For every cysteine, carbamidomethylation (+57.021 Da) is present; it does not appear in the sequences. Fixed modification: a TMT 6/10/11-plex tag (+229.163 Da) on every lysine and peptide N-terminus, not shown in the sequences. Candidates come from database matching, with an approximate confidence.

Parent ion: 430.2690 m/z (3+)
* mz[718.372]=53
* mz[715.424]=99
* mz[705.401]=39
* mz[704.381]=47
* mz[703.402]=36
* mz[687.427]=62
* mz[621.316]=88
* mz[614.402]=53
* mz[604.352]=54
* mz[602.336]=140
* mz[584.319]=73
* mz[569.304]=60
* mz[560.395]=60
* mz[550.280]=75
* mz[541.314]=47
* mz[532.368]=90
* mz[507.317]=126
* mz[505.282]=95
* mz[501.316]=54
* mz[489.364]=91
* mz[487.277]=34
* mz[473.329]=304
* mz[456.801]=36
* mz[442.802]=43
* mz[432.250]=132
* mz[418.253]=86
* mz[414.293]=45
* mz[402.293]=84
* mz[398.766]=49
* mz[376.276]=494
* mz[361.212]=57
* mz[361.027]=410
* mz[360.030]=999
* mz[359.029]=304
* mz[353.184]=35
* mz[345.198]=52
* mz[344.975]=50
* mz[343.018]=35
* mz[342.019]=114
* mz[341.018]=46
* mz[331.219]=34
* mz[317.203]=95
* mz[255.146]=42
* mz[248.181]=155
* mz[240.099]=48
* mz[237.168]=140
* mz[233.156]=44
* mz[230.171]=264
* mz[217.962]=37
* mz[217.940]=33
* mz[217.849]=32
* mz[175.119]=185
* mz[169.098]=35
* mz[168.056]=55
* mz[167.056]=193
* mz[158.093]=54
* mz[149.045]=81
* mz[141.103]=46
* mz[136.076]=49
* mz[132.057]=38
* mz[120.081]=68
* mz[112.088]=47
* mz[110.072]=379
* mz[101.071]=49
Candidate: STPSLTPK
Confidence: 0.95
Modified residues: only the fixed ones; Chemical formula: C52[13C]8H103N11[15N]2O17; Error: +3.7 ppm; Cleavages seen: 6 of 7; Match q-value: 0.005
Peak identities:
* mz[718.372]=53 "n/a"
* mz[715.424]=99 "b5"
* mz[705.401]=39 "n/a"
* mz[704.381]=47 "n/a"
* mz[703.402]=36 "n/a"
* mz[687.427]=62 "a5"
* mz[621.316]=88 "n/a"
* mz[614.402]=53 "n/a"
* mz[604.352]=54 "n/a"
* mz[602.336]=140 "b4"
* mz[584.319]=73 "n/a"
* mz[569.304]=60 "n/a"
* mz[560.395]=60 "n/a"
* mz[550.280]=75 "n/a"
* mz[541.314]=47 "n/a"
* mz[532.368]=90 "n/a"
* mz[507.317]=126 "n/a"
* mz[505.282]=95 "n/a"
* mz[501.316]=54 "n/a"
* mz[489.364]=91 "n/a"
* mz[487.277]=34 "n/a"
* mz[473.329]=304 "y2"
* mz[456.801]=36 "n/a"
* mz[442.802]=43 "n/a"
* mz[432.250]=132 "n/a"
* mz[418.253]=86 "b2"
* mz[414.293]=45 "n/a"
* mz[402.293]=84 "n/a"
* mz[398.766]=49 "n/a"
* mz[376.276]=494 "y1"
* mz[361.212]=57 "n/a"
* mz[361.027]=410 "n/a"
* mz[360.030]=999 "n/a"
* mz[359.029]=304 "n/a"
* mz[353.184]=35 "n/a"
* mz[345.198]=52 "n/a"
* mz[344.975]=50 "n/a"
* mz[343.018]=35 "n/a"
* mz[342.019]=114 "n/a"
* mz[341.018]=46 "n/a"
* mz[331.219]=34 "n/a"
* mz[317.203]=95 "b1"
* mz[255.146]=42 "n/a"
* mz[248.181]=155 "n/a"
* mz[240.099]=48 "n/a"
* mz[237.168]=140 "y2++"
* mz[233.156]=44 "n/a"
* mz[230.171]=264 "whole tag"
* mz[217.962]=37 "n/a"
* mz[217.940]=33 "n/a"
* mz[217.849]=32 "n/a"
* mz[175.119]=185 "n/a"
* mz[169.098]=35 "n/a"
* mz[168.056]=55 "n/a"
* mz[167.056]=193 "n/a"
* mz[158.093]=54 "n/a"
* mz[149.045]=81 "n/a"
* mz[141.103]=46 "n/a"
* mz[136.076]=49 "n/a"
* mz[132.057]=38 "n/a"
* mz[120.081]=68 "n/a"
* mz[112.088]=47 "n/a"
* mz[110.072]=379 "n/a"
* mz[101.071]=49 "n/a"

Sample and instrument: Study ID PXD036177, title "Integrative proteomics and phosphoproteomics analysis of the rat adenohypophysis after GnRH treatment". Sample species: Rattus norvegicus. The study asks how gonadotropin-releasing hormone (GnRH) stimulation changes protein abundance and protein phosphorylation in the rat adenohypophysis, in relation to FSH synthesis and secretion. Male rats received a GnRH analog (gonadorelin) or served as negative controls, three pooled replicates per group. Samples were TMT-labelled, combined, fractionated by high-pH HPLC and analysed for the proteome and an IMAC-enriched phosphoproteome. Sample conditions: material: adenohypophysis; multiplexed conditions: negative control and GnRH (gonadorelin) treated. Enzyme: trypsin. Run on Q Exactive HF, fragmented with HCD.